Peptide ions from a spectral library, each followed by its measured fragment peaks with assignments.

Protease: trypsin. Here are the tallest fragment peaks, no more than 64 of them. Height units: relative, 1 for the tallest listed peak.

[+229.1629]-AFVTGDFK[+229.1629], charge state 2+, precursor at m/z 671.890
-----
112.084   0.25
120.082   0.42 "F immonium"
132.138   0.50
136.073   0.25
152.071   0.22
158.088   0.29
167.115   0.34
168.048   0.24
168.073   0.22
175.084   0.28
179.049   0.25
183.149   0.52
188.159   0.90
199.633   0.34
211.143   0.78
230.167   1.00 "intact tag"
234.162   0.24
262.191   0.22
297.686   0.36
301.206   0.98 "b1"
325.162   0.22
345.210   0.30
391.220   0.26
399.261   0.30
442.262   0.24
447.312   0.23
448.267   0.27 "b2"
515.804   0.43
517.301   0.30
519.347   0.24 "a3"
523.333   0.35 "y2"
524.343   0.47
526.751   0.32
534.225   0.24
547.338   0.28 "b3"
548.345   0.52
548.362   0.30
556.319   0.25
560.303   0.30
560.359   0.22
578.371   0.47
612.843   0.26
621.355   0.23 "y3-NH3"
622.822   0.35
649.399   0.28
651.371   0.26
653.369   0.23
663.397   0.34
673.885   0.52
695.398   0.47 "y4"
705.408   0.24 "b5"
748.459   0.30
757.449   0.23
788.473   0.25
805.491   0.23
820.444   0.83 "b6"
820.463   0.31
830.493   0.28
895.504   0.31 "y6"
1042.582   0.43 "y7"
1043.561   0.22
1185.638   0.77
1186.663   0.46
1188.651   0.40
-----
Confidence: 0.99